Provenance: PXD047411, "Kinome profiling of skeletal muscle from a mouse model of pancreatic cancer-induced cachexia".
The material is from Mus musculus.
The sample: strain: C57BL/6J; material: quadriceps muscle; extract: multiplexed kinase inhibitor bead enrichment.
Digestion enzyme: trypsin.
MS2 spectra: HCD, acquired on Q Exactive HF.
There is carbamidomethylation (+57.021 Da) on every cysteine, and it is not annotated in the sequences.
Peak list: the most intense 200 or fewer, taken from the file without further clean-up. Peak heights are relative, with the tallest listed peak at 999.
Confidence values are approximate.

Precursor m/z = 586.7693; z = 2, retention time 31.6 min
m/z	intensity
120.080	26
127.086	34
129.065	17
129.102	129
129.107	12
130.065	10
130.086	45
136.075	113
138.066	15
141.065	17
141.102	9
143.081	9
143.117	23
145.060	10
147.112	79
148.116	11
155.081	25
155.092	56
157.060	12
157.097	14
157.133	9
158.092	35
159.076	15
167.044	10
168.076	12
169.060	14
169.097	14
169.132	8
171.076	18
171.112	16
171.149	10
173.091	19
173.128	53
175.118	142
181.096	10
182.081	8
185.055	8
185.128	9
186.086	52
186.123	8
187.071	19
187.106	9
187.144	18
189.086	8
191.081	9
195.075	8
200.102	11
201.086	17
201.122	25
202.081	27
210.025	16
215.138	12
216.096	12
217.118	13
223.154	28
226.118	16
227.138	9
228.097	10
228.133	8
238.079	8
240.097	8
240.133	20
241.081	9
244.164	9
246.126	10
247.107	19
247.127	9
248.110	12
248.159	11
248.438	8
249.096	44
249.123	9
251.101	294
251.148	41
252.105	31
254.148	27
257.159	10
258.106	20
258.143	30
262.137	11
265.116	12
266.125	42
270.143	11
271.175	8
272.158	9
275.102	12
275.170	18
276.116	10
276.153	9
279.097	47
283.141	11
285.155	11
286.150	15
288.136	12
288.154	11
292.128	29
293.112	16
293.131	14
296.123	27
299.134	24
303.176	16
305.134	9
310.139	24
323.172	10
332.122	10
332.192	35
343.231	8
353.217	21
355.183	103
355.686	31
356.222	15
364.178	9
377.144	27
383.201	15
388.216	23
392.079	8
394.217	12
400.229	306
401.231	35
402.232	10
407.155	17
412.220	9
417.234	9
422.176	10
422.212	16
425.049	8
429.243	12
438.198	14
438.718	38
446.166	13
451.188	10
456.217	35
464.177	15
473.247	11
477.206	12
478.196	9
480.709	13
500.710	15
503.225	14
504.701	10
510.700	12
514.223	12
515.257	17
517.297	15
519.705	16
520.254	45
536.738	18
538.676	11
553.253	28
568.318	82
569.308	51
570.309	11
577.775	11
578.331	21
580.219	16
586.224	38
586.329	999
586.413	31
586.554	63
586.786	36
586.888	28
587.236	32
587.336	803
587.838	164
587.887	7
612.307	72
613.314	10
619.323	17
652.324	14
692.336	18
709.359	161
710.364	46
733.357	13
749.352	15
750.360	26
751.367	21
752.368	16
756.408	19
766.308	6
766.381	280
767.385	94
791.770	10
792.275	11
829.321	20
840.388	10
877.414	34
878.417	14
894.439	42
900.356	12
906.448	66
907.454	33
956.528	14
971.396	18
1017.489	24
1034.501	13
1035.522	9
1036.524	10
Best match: DYQGPPDPQR
Reliability: 99%
Mods: none; Formula: C50H73N15O18; Monoisotopic mass: 1171.5258 Da; Mass error: -1.5 ppm; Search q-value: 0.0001
Peak labels:
m/z 127.086: internal-GP-CO
m/z 136.075: Imm-Y
m/z 155.081: internal-GP
m/z 158.092: y_1-NH3
m/z 175.118: y_1
m/z 186.086: internal-QG
m/z 226.118: internal-PQ
m/z 251.101: a_2
m/z 252.105: a_2 13C
m/z 279.097: b_2
m/z 283.141: internal-QGP
m/z 286.150: y_2-NH3
m/z 292.128: internal-YQ
m/z 303.176: y_2
m/z 310.139: internal-PPD
m/z 355.183: y_6 2+
m/z 355.686: y_6 2+ 13C
m/z 383.201: y_3-NH3
m/z 400.229: y_3
m/z 401.231: y_3 13C
m/z 402.232: y_3 13C2
m/z 407.155: b_3
m/z 438.198: internal-PDPQ
m/z 438.718: y_8-H2O 2+
m/z 446.166: b_4-H2O
m/z 464.177: b_4
m/z 515.257: y_4
m/z 520.254: y_9-H2O 2+
m/z 612.307: y_5
m/z 613.314: y_5 13C
m/z 692.336: y_6-NH3
m/z 709.359: y_6
m/z 710.364: y_6 13C
m/z 749.352: y_7-NH3
m/z 766.381: y_7
m/z 767.385: y_7 13C
m/z 877.414: y_8-NH3
m/z 878.417: y_8-NH3 13C
m/z 894.439: y_8